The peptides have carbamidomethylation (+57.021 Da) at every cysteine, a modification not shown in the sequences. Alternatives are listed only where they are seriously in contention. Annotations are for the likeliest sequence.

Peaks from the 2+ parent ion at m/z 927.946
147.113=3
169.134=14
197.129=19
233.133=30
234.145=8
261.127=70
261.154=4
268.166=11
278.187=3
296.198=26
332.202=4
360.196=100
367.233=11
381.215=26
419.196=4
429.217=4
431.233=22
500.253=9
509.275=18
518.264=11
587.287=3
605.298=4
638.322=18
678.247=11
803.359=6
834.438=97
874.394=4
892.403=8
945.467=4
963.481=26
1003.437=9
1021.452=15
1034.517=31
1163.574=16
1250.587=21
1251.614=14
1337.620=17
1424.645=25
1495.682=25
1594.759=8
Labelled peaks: 147.113 (y1+); 197.129 (b2-CH4SO+); 233.133 (a2+); 234.145 (y2+); 261.127 (b2+); 296.198 (b3-CH4SO+); 332.202 (a3+); 360.196 (b3+); 367.233 (b4-CH4SO+); 381.215 (y3+); 431.233 (b4+); 500.253 (b5-H2O+); 509.275 (y4+); 518.264 (b5+); 587.287 (b6-H2O+); 605.298 (b6+); 638.322 (y5+); 803.359 (b8-H2O+); 834.438 (y7+); 874.394 (b9-H2O+); 892.403 (b9+); 945.467 (y8-H2O+); 963.481 (y8+); 1003.437 (b10-H2O+); 1021.452 (b10+); 1034.517 (y9+); 1163.574 (y10+); 1250.587 (y11+); 1337.620 (y12+); 1424.645 (y13+); 1495.682 (y14+); 1594.759 (y15+)
Ranking:
  M[+15.9949]LVASSSEAEPVEQFSK: high
PTMs: oxidation on M1 | Molecular formula: C79H127N19O30S | Organism: Homo sapiens | Observed mass: 1853.877 Da | Stretches of unproven order: M1-L2, P11-V12

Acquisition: The sample analysed here came from Homo sapiens. Which fragmentation method? HCD.